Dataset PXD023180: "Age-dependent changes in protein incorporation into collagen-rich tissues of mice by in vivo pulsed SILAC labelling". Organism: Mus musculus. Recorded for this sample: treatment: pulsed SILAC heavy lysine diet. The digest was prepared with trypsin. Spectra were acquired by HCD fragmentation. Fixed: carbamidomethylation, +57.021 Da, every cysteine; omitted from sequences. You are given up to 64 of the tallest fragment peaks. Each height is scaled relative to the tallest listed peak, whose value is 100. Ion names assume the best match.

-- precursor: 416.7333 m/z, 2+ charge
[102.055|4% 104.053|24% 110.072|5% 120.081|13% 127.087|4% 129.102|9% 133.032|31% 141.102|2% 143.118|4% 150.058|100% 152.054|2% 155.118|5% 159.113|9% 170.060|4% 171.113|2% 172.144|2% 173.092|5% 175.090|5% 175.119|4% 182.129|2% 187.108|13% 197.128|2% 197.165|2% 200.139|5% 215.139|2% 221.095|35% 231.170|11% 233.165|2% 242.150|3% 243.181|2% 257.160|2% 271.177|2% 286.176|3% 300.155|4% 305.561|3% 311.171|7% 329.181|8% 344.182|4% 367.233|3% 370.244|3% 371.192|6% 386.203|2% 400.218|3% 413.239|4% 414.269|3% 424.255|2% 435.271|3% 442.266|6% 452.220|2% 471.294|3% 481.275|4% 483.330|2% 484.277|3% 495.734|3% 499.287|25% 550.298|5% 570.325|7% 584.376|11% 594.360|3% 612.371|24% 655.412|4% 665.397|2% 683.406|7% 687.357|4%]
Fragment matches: 102.06 -> imm E | 104.05 -> imm M | 143.12 -> int. IG-CO | 150.06 -> y(1)+ | 171.11 -> int. IG | 172.14 -> a(2)+ | 182.13 -> b(2)-H2O+ | 200.14 -> b(2)+ | 221.10 -> y(2)+ | 242.15 -> int. GIA | 300.16 -> int. EIG | 311.17 -> b(3)-H2O+ | 329.18 -> b(3)+ | 371.19 -> int. AEIG | 413.24 -> int. EIGI | 414.27 -> a(4)+ | 424.26 -> b(4)-H2O+ | 442.27 -> b(4)+ | 471.29 -> a(5)+ | 481.28 -> b(5)-H2O+ | 499.29 -> b(5)+ | 584.38 -> a(6)+ | 594.36 -> b(6)-H2O+ | 612.37 -> b(6)+ | 655.41 -> a(7)+ | 665.40 -> b(7)-H2O+ | 683.41 -> b(7)+
Ranked matches:
1. KAEIGIAM 0.99
Modifications: none
Formula: C36H65N9O11S
Mass error: -0.5 ppm
Bonds covered: 6 of 7
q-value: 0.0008
Neutral mass: 831.452 Da
Order not shown by the fragments: K1-A2